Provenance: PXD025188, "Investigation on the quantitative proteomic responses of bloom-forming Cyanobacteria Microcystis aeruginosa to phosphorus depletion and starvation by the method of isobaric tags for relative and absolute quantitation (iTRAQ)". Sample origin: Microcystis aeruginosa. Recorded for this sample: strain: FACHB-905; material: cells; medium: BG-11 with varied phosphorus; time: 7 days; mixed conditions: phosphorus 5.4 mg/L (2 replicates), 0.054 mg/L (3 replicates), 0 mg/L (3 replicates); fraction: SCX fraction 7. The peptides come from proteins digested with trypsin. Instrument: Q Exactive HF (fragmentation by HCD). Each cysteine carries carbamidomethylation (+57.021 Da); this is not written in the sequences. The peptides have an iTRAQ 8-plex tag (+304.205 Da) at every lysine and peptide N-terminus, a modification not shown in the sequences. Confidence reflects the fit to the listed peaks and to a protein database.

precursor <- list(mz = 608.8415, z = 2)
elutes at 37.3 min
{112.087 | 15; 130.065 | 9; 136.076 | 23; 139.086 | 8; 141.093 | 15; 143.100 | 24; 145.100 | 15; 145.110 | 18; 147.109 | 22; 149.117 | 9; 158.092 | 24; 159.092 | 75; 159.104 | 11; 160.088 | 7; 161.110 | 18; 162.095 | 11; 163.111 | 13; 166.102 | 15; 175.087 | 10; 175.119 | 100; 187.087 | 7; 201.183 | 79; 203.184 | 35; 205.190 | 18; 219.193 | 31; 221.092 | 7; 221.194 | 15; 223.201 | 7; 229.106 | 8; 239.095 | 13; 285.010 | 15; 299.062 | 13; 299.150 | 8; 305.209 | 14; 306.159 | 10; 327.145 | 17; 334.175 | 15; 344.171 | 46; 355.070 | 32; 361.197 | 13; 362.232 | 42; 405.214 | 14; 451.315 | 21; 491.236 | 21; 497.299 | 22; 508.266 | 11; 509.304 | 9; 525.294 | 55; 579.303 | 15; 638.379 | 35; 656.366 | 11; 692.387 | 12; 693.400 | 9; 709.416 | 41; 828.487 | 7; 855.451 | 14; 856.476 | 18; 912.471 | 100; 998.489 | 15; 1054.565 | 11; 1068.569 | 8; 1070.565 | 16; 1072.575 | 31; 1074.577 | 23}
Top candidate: GYIAFWR
Estimated confidence: almost certain, 99%
Elemental formula: C53[13C]7H85N14[15N]O12
Calculated monoisotopic mass: 1215.6707 Da
Matched intensity: 43%
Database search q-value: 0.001
Species: Microcystis aeruginosa
Peak identities: immonium R-17 at 112.09, immonium Y at 136.08, y1-17 at 158.09, immonium W at 159.09, y1 at 175.12, tag ion at 305.21, y2-17 at 344.17, y2 at 361.20, b1 at 362.23, y3-17 at 491.24, a2 at 497.30, y3 at 508.27, b2 at 525.29, y4 at 579.30, b3 at 638.38, y5 at 692.39, b4 at 709.42, a5 at 828.49, y6 at 855.45, b5 at 856.48